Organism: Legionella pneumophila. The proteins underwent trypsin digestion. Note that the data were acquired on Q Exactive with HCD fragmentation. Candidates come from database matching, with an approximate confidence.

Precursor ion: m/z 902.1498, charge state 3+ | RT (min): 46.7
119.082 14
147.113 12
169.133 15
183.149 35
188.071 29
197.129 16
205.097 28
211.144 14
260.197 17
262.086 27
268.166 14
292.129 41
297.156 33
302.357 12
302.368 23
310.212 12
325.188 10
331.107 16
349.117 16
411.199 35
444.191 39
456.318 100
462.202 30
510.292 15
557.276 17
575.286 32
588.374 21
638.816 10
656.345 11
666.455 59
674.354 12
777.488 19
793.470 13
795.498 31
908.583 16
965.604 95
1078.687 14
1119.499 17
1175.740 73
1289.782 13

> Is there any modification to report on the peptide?
Yes, the peptide carries carbamidomethylation on C2.

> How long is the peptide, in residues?
Its length is 25 residues.

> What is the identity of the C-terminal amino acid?
Residue: lysine (K).

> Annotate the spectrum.
147.113	y1
169.133	int(PV-CO)
183.149	int(PI-CO)
197.129	int(PV)
211.144	int(PI)
260.197	y2
262.086	b2
268.166	int(PIG)
297.156	int(PAQ)
310.212	int(IPV)
325.188	int(NPI)
331.107	b3-H2O
349.117	b3
411.199	int(PAQN)
444.191	b4-H2O
456.318	y4
462.202	b4
510.292	int(PIGIE)
557.276	b5-H2O
575.286	b5
588.374	y11^2+
656.345	b6-H2O
666.455	y6
674.354	b6
777.488	y7-H2O
793.470	y15^2+
795.498	y7
908.583	y8
965.604	y9
1078.687	y10
1119.499	b10
1175.740	y11
1289.782	y12

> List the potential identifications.
TC(cam)SLIVDDNTPAQNPIGIEPIPVIK (99%)

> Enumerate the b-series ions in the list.
b2, b3, b4, b5, b6 and b10.

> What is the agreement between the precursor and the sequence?
Computed m/z 902.1457, giving +4.5 ppm error.

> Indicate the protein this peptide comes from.
DNA polymerase III subunit gamma/tau (dnaZX, Q5ZRX2), residues 376 to 400.

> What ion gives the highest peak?
The signal at m/z 456.318 corresponds to y4, namely the last 4 residues (PVIK), charge 1+.